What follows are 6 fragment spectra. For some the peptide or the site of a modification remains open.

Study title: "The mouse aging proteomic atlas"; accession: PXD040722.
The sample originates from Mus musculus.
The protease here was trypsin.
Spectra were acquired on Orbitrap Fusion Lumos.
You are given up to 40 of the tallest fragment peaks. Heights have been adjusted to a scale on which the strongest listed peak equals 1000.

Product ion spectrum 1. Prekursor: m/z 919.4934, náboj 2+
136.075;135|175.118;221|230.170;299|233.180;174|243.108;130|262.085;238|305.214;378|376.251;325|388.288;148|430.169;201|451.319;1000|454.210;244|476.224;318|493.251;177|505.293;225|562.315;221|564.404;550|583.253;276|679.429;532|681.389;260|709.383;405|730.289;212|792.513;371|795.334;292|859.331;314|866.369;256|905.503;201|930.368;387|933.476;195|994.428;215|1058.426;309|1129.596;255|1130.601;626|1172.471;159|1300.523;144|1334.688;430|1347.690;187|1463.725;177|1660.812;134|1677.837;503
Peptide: [+304.2071]-AEGFPVPTIEW[+3.9949]QR (90%)
Mods: a TMTpro tag on the N-terminus and oxidation to kynurenine on W11
Formula: C78[13C]7H129N19[15N]2O24
Error: +1.5 ppm
Neutral mass: 1836.972 Da
Order not fixed by the main ion series: P5-V6, P7-E10, W11-Q12
Ions assigned: {"175.118": "y1", "305.214": "cleaved tag", "376.251": "b1", "476.224": "y3-NH3", "493.251": "y3", "505.293": "b2", "562.315": "b3", "681.389": "a4", "709.383": "b4", "905.503": "b6", "933.476": "y7", "1129.596": "y9"}

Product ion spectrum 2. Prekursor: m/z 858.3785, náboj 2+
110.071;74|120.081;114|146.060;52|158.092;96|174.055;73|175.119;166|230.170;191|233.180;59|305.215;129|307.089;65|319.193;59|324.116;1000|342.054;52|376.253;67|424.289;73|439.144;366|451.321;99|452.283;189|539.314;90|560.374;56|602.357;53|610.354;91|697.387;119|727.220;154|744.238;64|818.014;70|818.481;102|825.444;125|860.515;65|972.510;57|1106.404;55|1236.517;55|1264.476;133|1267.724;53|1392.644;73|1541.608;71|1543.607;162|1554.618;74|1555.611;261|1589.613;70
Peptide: [+304.2071]-FSASQFW[+3.9949]DDC[+45.9877]R (40%)
Neutral mass: 1714.742 Da
Ions assigned: {"120.081": "immonium F", "158.092": "y1-NH3", "175.119": "y1", "305.215": "cleaved tag", "307.089": "y2-NH3", "324.116": "y2", "424.289": "a1", "439.144": "y3", "452.283": "b1", "539.314": "b2", "610.354": "b3", "697.387": "b4", "727.220": "y5-NH3", "744.238": "y5", "825.444": "b5", "972.510": "b6", "1106.404": "y8", "1264.476": "y10", "1392.644": "b9"}

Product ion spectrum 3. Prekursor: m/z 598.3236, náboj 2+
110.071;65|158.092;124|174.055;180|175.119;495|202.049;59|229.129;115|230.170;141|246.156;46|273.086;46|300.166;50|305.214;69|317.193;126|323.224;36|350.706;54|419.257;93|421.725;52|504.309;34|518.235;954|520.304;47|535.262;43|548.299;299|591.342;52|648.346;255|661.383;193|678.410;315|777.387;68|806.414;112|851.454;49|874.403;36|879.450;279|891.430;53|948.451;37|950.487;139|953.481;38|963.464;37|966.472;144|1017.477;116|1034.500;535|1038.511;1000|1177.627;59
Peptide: [+304.2071]-NELW[+31.9898]AAR (90%)
Mods: a TMTpro tag on the N-terminus and dioxidation on W4
Formula: C46[13C]7H83N13[15N]2O16
Error: +0.7 ppm
Neutral mass: 1194.633 Da
Order not fixed by the main ion series: none
Ions assigned: {"158.092": "y1-NH3", "175.119": "y1", "229.129": "y2-NH3", "246.156": "y2", "300.166": "y3-NH3", "305.214": "cleaved tag", "317.193": "y3", "419.257": "b1", "518.235": "y4-NH3", "520.304": "a2", "535.262": "y4", "548.299": "b2", "648.346": "y5", "661.383": "b3", "777.387": "y6", "851.454": "a4", "879.450": "b4", "950.487": "b5"}

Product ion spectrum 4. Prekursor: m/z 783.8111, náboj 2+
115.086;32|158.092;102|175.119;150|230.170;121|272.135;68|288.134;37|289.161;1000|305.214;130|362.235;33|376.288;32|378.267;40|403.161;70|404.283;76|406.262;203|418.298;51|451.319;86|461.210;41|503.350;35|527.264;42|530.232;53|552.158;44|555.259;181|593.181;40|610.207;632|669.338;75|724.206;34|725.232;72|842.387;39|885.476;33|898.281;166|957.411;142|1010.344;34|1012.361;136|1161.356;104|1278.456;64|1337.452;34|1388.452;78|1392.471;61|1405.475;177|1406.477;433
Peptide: [+304.2071]-TC[+45.9877]PW[+3.9949]DC[+45.9877]GDGGR (40%)
Neutral mass: 1565.608 Da
Ions assigned: {"158.092": "y1-NH3", "175.119": "y1", "272.135": "y3-NH3", "288.134": "PW[+3.9949] internal", "289.161": "y3", "305.214": "cleaved tag", "378.267": "a1", "403.161": "PW[+3.9949]D internal", "406.262": "b1", "461.210": "y5", "527.264": "a2", "552.158": "C[+45.9877]PW[+3.9949]D internal", "555.259": "b2", "593.181": "y6-NH3", "610.207": "y6", "724.206": "PW[+3.9949]DC[+45.9877]GD internal", "725.232": "y7", "842.387": "b4", "898.281": "y8-NH3", "957.411": "b5", "1012.361": "y9", "1161.356": "y10", "1278.456": "b8"}

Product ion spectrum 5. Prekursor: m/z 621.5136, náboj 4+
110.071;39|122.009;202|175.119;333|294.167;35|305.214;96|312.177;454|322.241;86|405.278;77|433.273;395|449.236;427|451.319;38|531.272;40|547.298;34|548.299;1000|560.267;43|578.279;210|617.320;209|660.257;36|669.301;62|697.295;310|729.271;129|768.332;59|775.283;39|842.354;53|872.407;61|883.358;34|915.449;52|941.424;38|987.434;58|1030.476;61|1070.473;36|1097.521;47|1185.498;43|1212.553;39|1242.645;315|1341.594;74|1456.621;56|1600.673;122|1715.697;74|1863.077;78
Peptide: [+304.2071]-QDC[+45.9877]ADGSDEDRVLC[+47.9847]EHHR (40%)
Neutral mass: 2482.025 Da
Ions assigned: {"110.071": "immonium H", "175.119": "y1", "294.167": "y2-H2O", "305.214": "cleaved tag", "312.177": "y2", "405.278": "a1", "433.273": "b1", "449.236": "y3", "531.272": "b2-NH3", "548.299": "b2", "560.267": "y4-H2O", "578.279": "y4", "669.301": "a3", "697.295": "b3", "729.271": "y5", "768.332": "b4", "842.354": "y6", "883.358": "b5", "941.424": "y7", "1097.521": "y8", "1212.553": "y9", "1341.594": "y10", "1456.621": "y11", "1600.673": "y13", "1715.697": "y14"}

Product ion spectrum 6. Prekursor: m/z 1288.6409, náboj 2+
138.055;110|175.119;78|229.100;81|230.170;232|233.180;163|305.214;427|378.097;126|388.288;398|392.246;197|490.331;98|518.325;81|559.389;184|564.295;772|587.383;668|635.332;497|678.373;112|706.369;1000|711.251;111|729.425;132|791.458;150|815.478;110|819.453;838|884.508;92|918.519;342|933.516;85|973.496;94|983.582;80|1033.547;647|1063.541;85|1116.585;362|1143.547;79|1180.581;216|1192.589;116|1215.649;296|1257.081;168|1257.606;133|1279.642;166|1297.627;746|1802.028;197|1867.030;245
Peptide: [+304.2071]-SGDAAIVDM[+15.9949]VPGK[+304.2071]PMC[+45.9877]VES (90%)
Neutral mass: 2575.267 Da
Ions assigned: {"229.100": "PM internal", "305.214": "cleaved tag", "378.097": "PMC[+45.9877] internal", "392.246": "b1", "490.331": "GK[+304.2071] internal", "564.295": "b3", "587.383": "PGK[+304.2071] internal", "635.332": "b4", "678.373": "a5", "706.369": "b5", "711.251": "y6", "791.458": "a6", "815.478": "PGK[+304.2071]PM internal", "819.453": "b6", "918.519": "b7", "933.516": "b13++", "1033.547": "b8", "1116.585": "b9-CH4SO", "1143.547": "y7", "1180.581": "b9", "1215.649": "b10-CH4SO", "1279.642": "b10", "1297.627": "y9", "1802.028": "b13-CH4SO"}